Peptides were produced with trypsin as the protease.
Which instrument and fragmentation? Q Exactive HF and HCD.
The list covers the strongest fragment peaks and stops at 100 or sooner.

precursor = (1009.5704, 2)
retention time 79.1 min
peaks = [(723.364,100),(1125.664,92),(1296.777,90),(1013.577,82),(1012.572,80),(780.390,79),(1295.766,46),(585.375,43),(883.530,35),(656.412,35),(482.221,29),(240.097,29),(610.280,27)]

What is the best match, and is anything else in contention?
[-17.0265]-QLEQQLGLIEVQAPILSR, confident

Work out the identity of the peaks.
585.375: y5, 656.412: y6, 883.530: y8, 1012.572: y9, 1125.664: y10, 1295.766: y12, 482.221: b4, 610.280: b5, 723.364: b6, 780.390: b7, 1013.577: y9 iso1

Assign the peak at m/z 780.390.
Peak m/z 780.390 -> b7: the first 7 residues (QLEQQLG), charge 1+.

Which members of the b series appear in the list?
b4, b5, b6 and b7.

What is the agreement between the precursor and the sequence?
Calculated m/z: 1009.5677; error: +2.7 ppm.

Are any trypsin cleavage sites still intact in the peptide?
Zero.